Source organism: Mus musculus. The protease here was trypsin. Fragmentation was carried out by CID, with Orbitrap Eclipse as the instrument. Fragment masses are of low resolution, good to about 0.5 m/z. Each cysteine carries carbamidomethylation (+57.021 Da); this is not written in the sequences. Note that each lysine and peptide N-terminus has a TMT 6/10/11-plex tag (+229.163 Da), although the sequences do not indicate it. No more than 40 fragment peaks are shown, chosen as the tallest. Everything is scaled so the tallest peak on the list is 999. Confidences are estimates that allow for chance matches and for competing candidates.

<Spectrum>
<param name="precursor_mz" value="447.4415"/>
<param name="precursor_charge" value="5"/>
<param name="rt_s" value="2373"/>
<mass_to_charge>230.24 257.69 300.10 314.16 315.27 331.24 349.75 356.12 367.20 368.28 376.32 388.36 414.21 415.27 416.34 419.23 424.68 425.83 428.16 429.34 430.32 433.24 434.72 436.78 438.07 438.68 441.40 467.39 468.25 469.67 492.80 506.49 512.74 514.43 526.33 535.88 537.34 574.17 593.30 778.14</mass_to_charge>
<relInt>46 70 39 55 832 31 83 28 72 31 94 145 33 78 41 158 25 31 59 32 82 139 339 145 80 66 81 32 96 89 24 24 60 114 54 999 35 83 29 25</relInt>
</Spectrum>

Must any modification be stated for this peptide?
Yes, as follows: oxidation on M2.

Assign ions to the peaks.
mz,ion
376.32,y1
315.27,y3++
388.36,y7+++
574.17,y12+++
367.20,b1
349.75,b4++
535.88,b11+++
469.67,y9+++ or b6-H2O++
514.43,b2 or y2-H2O

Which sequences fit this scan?
HM[+15.9949]LAEEDFTREPRK (high)

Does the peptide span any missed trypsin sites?
n = 2; after R10 and R13.

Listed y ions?
y1, y3, y7 and y12.

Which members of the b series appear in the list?
b1, b4 and b11.

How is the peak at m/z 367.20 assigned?
The peak at m/z 367.20 belongs to b1, i.e. the first residue (H), charge 1+.